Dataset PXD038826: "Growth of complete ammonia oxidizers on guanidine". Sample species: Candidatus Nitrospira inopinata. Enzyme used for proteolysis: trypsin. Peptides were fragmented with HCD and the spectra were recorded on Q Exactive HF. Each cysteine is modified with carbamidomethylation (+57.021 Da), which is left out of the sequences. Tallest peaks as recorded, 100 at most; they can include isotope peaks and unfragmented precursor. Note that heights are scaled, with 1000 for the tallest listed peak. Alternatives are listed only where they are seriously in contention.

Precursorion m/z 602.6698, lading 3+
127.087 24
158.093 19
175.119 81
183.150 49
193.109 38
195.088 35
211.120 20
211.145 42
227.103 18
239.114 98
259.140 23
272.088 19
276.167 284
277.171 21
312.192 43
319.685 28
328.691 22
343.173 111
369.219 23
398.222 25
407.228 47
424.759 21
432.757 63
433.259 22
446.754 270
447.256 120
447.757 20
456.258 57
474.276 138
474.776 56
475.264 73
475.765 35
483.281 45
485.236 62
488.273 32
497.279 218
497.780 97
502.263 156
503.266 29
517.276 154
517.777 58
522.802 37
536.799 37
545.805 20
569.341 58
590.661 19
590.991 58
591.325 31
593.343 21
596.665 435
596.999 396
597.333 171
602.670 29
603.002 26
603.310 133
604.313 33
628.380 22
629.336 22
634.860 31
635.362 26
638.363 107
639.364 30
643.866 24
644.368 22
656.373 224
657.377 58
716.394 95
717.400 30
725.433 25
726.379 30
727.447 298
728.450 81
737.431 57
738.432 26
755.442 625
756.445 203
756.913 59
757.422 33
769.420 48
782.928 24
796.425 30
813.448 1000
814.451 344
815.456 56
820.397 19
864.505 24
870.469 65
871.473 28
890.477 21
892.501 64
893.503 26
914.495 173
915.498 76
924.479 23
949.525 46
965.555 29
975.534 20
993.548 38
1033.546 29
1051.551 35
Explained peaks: 158.093 -> y1-NH3; 175.119 -> y1; 183.150 -> int PL-CO; 211.120 -> b2-NH3; 211.145 -> int PL; 227.103 -> int PE; 239.114 -> int HT; 259.140 -> y2-NH3; 276.167 -> y2; 277.171 -> y2 13C; 312.192 -> int TPL; 319.685 -> b6-H2O 2+; 328.691 -> b6 2+; 343.173 -> b3; 369.219 -> b7-H2O 2+; 398.222 -> y7-H2O 2+; 407.228 -> y7 2+; 446.754 -> b8 2+; 447.256 -> b8 2+ 13C; 447.757 -> b8 2+ 13C2; 456.258 -> b4; 485.236 -> y4-NH3; 488.273 -> b9-H2O 2+; 497.279 -> b9 2+; 497.780 -> b9 2+ 13C; 502.263 -> y4; 503.266 -> y4 13C; 517.276 -> y9-H2O 2+; 517.777 -> y9-H2O 2+ 13C; 536.799 -> b10-H2O 2+; 545.805 -> b10 2+; 569.341 -> b5; 593.343 -> b11-H2O 2+; 596.665 -> prec-H2O 3+; 596.999 -> prec-H2O 3+ 13C; 597.333 -> prec-H2O 3+ 13C2; 602.670 -> prec 3+; 603.002 -> prec 3+ 13C; 628.380 -> a6; 638.363 -> b6-H2O; 639.364 -> b6-H2O 13C; 643.866 -> b12-H2O 2+; 644.368 -> b12-H2O 2+ 13C; 656.373 -> b6; 657.377 -> b6 13C; 716.394 -> y6; 717.400 -> y6 13C; 727.447 -> a7; 728.450 -> a7 13C; 737.431 -> b7-H2O; 738.432 -> b7-H2O 13C; 755.442 -> b7; 756.445 -> b7 13C; 756.913 -> b14-H2O 2+; 796.425 -> y7-NH3; 813.448 -> y7; 814.451 -> y7 13C; 815.456 -> y7 13C2; 864.505 -> a8; 892.501 -> b8; 893.503 -> b8 13C; 914.495 -> y8; 915.498 -> y8 13C; 965.555 -> a9; 975.534 -> b9-H2O; 993.548 -> b9; 1033.546 -> y9-H2O; 1051.551 -> y9
Leading candidate: RADIISVHTPLTPETR, firm
PTMs: none; Theoretical neutral mass: 1804.9795 Da; Matched intensity: 85%; Backbone bonds with an ion: 11 of 15; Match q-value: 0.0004; Protein's organism: Candidatus Nitrospira; Measured neutral mass: 1804.988 Da; Order taken from the database: R1-D3, L11-T12, P13-E14